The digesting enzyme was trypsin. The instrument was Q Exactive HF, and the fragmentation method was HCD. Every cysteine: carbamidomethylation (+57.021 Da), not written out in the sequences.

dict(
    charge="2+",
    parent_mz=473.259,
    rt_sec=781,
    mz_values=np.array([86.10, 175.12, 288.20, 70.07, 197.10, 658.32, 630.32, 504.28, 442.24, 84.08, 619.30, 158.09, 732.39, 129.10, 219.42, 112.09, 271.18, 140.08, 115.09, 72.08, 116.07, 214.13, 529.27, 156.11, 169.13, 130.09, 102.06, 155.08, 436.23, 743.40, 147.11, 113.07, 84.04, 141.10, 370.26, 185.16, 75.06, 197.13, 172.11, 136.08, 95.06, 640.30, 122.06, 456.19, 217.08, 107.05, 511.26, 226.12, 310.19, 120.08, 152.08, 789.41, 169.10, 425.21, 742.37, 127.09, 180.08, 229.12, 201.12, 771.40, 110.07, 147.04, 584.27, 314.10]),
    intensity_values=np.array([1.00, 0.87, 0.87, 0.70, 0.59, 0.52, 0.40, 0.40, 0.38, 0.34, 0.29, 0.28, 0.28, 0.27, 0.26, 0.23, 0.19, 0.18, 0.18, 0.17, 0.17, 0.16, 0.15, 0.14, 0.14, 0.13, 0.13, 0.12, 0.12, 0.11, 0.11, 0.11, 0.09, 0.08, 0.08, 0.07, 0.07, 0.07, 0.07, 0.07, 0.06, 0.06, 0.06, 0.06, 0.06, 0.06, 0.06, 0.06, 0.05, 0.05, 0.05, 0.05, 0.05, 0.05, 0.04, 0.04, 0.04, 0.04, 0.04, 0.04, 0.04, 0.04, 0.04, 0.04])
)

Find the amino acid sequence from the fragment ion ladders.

The precursor's neutral mass is 944.503 Da, given m/z 473.259 and charge 2+.

The y series goes from the C-terminus, and its starting value is water plus a proton (19.018):
y1 175.12: +156.10 = R
y2 288.20: +113.08 = L/I
y4 504.28: +216.08 = a gap that may be D + T, or E + S (this step gives no order)
y5 619.30: +115.02 = D
y6 732.39: +113.09 = L/I
Gap from the last y ion to MH+: 213.12 = a gap that may be G + R, or N + V (this step gives no order)

b series, reading in from the N-terminus, initial value a proton (1.007):
b2 214.13: +213.12 = a gap that may be G + R, or N + V (this step gives no order)
b4 442.24: +228.11 = a gap that may be D + L/I, or E + V, or M + P (this step gives no order)
b5 529.27: +87.03 = S
b6 658.32: +129.05 = E
b7 771.40: +113.08 = L/I
MH+ - H2O - last b ion: 156.10 = R

Reading, N- to C-terminus: <213.12>LDSELR (unresolved stretches are given as masses). L is written for L/I.

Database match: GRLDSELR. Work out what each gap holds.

The gap of 213.12 is GR, calculated 213.123.
Total: 944.504 Da calculated, 944.503 Da from the precursor.

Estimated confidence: very strong
Labelled peaks: 86.10 L/I immonium | 175.12 y1 | 288.20 y2 | 197.10 b2-NH3 | 658.32 b6 | 630.32 a6 | 504.28 y4 | 442.24 b4 | 619.30 y5 | 158.09 y1-NH3 | 732.39 y6 | 112.09 R-NH3 immonium | 271.18 y2-NH3 | 214.13 b2 | 529.27 b5 | 102.06 E immonium | 436.23 y7-NH3++ | 743.40 a7 | 84.04 E-H2O immonium | 640.30 b6-H2O | 217.08 SE internal | 511.26 b5-H2O | 310.19 b3-NH3 | 425.21 b4-NH3 | 229.12 LD internal | 201.12 LD-CO internal | 771.40 b7